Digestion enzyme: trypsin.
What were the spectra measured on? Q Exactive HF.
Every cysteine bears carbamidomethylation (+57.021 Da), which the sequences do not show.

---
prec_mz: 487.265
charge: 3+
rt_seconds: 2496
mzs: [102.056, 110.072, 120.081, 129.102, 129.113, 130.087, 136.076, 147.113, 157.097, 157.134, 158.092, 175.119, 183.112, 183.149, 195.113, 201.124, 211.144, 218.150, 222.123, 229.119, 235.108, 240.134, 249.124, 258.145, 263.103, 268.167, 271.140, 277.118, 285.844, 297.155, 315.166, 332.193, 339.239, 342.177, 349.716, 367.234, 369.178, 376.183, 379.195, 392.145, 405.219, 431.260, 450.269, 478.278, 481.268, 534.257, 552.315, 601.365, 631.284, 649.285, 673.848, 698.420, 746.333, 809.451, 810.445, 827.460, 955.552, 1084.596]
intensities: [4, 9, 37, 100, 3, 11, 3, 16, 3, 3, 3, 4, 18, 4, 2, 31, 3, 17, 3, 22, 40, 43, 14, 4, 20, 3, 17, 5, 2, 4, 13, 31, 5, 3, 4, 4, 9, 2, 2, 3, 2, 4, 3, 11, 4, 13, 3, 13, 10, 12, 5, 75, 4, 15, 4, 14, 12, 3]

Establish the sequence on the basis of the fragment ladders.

The precursor at m/z 487.265, charge 3+, has a neutral mass of 1458.773 Da.

Series: y; read from: C-terminus; start: water plus a proton (19.018):
y1 147.113: +128.095 = K
y2 218.150: +71.037 = A
y3 332.193: +114.043 = N
y4 431.260: +99.067 = V
y6 601.365: +170.105 = maybe A + V, or G + L/I; order not shown
y7 698.420: +97.055 = P
y8 827.460: +129.040 = E
y9 955.552: +128.092 = K
y10 1084.596: +129.044 = E
Interval from the last y ion to the full peptide (MH+): 375.18 = a gap of unknown composition

b series, N-terminal residue first, counted from a proton (1.007):
b2 229.119: +228.112 = maybe D + L/I, or E + V, or M + P; order not shown
b3 376.183: +147.064 = F

Reading, N- to C-terminus: [228.112]FEKEP[170.105]VNAK (unresolved stretches are given as masses).

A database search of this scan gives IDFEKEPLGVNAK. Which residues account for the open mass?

228.112 Da is ID, whose residues add up to 228.111.
170.105 Da is LG, whose residues add up to 170.106.
Its calculated mass is 1458.772 Da, and the precursor gives 1458.773.

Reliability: 99%
Identified fragments: 129.102 -> y1-18 | 698.420 -> y7 | 240.134 -> internal-EK-18 | 235.108 -> internal-DF-28 | 120.081 -> immonium F | 332.193 -> y3 | 201.124 -> a2 | 229.119 -> b2 | 263.103 -> internal-DF | 271.140 -> internal-GVN | 218.150 -> y2 | 147.113 -> y1 | 809.451 -> y8-18 | 249.124 -> internal-FE-28 | 827.460 -> y8 | 534.257 -> internal-FEKE | 315.166 -> y3-17 | 601.365 -> y6 | 955.552 -> y9 | 130.087 -> y1-17 | 478.278 -> y9(2+) | 277.118 -> internal-FE | 673.848 -> y12(2+) | 367.234 -> internal-PLGV | 183.149 -> internal-PL-28 | 481.268 -> p-18(3+) | 431.260 -> y4 | 349.716 -> y7(2+) | 258.145 -> internal-EK | 810.445 -> y8-17 | 102.056 -> immonium E | 392.145 -> internal-DFE | 1084.596 -> y10 | 211.144 -> internal-PL | 342.177 -> internal-GVNA | 157.097 -> internal-GV | 552.315 -> internal-PLGVNA | 268.167 -> internal-PLG | 376.183 -> b3